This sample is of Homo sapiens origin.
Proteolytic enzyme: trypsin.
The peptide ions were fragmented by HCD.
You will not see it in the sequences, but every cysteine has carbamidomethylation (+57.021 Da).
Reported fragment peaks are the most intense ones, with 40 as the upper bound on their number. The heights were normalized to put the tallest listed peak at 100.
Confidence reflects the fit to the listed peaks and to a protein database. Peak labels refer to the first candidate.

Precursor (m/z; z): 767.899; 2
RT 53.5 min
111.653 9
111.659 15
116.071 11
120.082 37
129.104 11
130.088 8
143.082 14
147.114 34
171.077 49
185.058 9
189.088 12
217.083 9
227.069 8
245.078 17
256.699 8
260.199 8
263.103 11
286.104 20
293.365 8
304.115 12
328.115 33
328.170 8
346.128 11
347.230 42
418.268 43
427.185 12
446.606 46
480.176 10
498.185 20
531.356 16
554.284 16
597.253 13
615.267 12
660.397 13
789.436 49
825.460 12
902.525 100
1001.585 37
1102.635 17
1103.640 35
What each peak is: 147.11 [y1 +K]; 260.20 [y2 +I]; 347.23 [y3 +S]; 418.27 [y4 +A]; 531.36 [y5 +L]; 660.40 [y6 +E]; 789.44 [y7 +E]; 902.53 [y8 +L]; 1001.59 [y9 +V]; 1102.64 [y10 +T]; 189.09 [b2 +ST]; 304.12 [b3 +D]; 129.10 [y1-H2O]; 130.09 [y1-NH3]; 171.08 [b2-H2O]; 286.10 [b3-H2O]; 615.27 [b6-H2O]; 217.08 [internal TD]; 245.08 [internal DQ[Deamidated]]; 328.12 [internal TDQ[Deamidated]-H2O]; 346.13 [internal TDQ[Deamidated]]
Likeliest peptide: STDQ[Deamidated]TVLEELASIK
Probability correct: 99%
Mods: deamidation on Q4
Formula: C65H111N15O27
Share of listed intensity explained: 65%
Bond coverage: 12 of 13
Neutral mass: 1533.783 Da
Order taken from the database: S1-T2